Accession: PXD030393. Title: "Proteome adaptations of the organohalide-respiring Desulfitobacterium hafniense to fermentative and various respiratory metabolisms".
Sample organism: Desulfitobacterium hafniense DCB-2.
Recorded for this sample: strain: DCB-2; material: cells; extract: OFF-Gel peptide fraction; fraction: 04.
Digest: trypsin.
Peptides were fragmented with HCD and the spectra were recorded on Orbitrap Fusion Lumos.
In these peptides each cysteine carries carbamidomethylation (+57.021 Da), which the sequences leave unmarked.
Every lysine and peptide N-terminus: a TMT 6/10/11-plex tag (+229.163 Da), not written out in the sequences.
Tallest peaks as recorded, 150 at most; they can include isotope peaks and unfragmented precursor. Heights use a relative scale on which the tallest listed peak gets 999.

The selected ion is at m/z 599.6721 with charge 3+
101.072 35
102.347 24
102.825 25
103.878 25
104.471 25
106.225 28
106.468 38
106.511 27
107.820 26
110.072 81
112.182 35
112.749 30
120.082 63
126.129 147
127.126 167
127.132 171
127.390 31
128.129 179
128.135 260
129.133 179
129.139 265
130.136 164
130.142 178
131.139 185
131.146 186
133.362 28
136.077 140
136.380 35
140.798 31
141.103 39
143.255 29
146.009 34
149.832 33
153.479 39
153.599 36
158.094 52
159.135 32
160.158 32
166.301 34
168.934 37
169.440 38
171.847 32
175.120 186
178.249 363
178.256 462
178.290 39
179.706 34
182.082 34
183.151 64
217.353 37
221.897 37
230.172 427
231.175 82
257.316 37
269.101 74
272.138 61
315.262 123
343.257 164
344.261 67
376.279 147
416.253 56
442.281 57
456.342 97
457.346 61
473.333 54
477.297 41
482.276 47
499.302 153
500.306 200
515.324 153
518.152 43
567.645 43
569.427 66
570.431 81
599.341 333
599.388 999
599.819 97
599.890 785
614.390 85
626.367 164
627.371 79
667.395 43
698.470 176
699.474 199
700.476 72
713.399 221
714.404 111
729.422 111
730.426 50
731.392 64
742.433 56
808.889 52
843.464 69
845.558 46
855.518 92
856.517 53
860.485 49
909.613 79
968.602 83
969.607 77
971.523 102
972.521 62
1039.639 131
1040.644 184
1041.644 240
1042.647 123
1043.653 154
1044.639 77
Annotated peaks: 175.120 = y1 +R, 442.281 = y4 +PLG, 626.367 = y6 +PS, 713.399 = y7 +S, 416.253 = b1 +W, 515.324 = b2 +V, 614.390 = b3 +V, 729.422 = b4 +D, 843.464 = b5 +N, 971.523 = b6 +Q, 158.094 = y1-NH3, 101.072 = imm Q, 230.172 = cleaved tag, 126.129 = reporter ion, 127.126 = reporter ion, 127.132 = reporter ion, 128.129 = reporter ion, 128.135 = reporter ion, 129.133 = reporter ion, 129.139 = reporter ion, 130.136 = reporter ion, 130.142 = reporter ion, 131.139 = reporter ion, 131.146 = reporter ion, 231.175 = cleaved tag isotope, 627.371 = y6 isotope, 714.404 = y7 isotope, 730.426 = b4 isotope, 972.521 = b6 isotope
Suggested sequence: WVVDNQLSPSPLGR
Assignment confidence: 99%
Alternatives: -
Mods: only the fixed ones
Monoisotopic mass: 1795.9784 Da
Error: +8.9 ppm
Explained intensity: 34%
Backbone bonds with an ion: 10 of 13
Source protein: S-adenosyl-L-methionine-dependent methyltransferase (Dhaf_1131, B8FZW7)
Order not shown by the fragments: P9-S10, P11-G13